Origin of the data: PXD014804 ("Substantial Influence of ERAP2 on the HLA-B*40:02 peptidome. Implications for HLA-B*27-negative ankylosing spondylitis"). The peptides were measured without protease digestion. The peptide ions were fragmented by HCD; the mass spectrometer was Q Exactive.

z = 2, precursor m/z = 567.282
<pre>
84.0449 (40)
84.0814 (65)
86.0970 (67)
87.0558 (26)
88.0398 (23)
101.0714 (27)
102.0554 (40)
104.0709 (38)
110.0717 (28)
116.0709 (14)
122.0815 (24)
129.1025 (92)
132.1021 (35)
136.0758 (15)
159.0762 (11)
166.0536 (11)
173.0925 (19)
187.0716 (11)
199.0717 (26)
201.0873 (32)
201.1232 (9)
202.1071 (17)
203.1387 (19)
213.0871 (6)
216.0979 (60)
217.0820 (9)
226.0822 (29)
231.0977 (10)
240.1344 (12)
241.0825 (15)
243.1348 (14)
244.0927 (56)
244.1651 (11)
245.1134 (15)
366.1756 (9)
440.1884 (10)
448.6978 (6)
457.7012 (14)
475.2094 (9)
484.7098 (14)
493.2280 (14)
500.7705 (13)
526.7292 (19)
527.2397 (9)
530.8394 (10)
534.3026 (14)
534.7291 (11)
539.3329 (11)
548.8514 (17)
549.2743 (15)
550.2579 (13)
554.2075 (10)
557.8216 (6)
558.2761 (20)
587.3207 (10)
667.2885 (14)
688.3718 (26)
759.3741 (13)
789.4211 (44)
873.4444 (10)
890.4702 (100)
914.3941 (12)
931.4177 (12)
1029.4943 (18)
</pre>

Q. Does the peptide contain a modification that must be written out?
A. No, there is none to report.

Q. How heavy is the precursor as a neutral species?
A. 1132.549 Da = 2 × (m/z − 1.00728).

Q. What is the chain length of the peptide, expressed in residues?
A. Peptide length = 10 residues.

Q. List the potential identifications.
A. NETTTRNNAL
Probability: 99%

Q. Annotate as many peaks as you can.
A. y1 132.1021 | y2 203.1387 | y5 587.3207 | y6 688.3718 | y7 789.4211 | y8 890.4702 | b2 244.0927 | b8 931.4177 | y8-17 873.4444 | b2-18 226.0822 | b8-17 914.3941 | b8-17^2 457.7012 | a1 87.0558 | a2 216.0979 | prec-18^2 558.2761 | E-18 immonium 84.0449 | L/I immonium 86.0970 | E immonium 102.0554

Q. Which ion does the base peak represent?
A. The signal at m/z 890.4702 corresponds to y8, namely the last 8 residues (TTTRNNAL), charge 1+.